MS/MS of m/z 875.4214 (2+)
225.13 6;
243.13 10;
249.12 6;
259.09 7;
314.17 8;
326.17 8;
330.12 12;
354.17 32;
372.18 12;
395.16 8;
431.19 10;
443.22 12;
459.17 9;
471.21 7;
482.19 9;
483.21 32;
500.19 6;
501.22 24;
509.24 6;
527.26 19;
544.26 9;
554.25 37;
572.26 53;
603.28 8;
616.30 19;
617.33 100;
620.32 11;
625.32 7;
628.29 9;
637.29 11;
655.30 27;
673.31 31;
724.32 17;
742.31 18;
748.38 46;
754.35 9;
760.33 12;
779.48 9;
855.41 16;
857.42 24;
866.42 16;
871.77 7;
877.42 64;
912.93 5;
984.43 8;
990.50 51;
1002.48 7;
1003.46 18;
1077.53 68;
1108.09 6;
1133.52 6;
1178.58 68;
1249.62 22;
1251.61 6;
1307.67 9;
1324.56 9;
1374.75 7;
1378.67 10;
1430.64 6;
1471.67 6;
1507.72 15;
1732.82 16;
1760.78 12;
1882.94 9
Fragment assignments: y5 at 617.33, y6 +M at 748.38, y7 +E at 877.42, y8 +L at 990.50, y9 +S at 1077.53, y10 +T at 1178.58, y11 +A at 1249.62, y11++ at 625.32, y12 +E at 1378.67, y13 +E at 1507.72, y13++ at 754.35, b2 +EI at 243.13, b3 +E at 372.18, b4 +E at 501.22, b5 +A at 572.26, b6 +T at 673.31, b7 +S at 760.33, b9 +LE at 1002.48, b10 +M at 1133.52, y11-H2O++ at 616.30, b2-H2O at 225.13, b3-H2O at 354.17, b4-H2O at 483.21, b5-H2O at 554.25, b6-H2O at 655.30, b8-H2O at 855.41, a5 at 544.26, parent-H2O++ at 866.42, int. EE at 259.09
Possible sequences:
#1 EIEEATSLEMPMLEK (99%)
Molecular formula: C74H124N16O28S2
Calculated mass: 1748.8212 Da
Mass error: +4.0 ppm
Intensity explained: 70%
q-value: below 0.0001
Measured neutral mass: 1748.828 Da

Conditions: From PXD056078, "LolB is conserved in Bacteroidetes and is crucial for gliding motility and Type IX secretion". The origin of the sample is Flavobacterium johnsoniae. Enzyme used for proteolysis: trypsin. Note that the instrument was timsTOF Pro.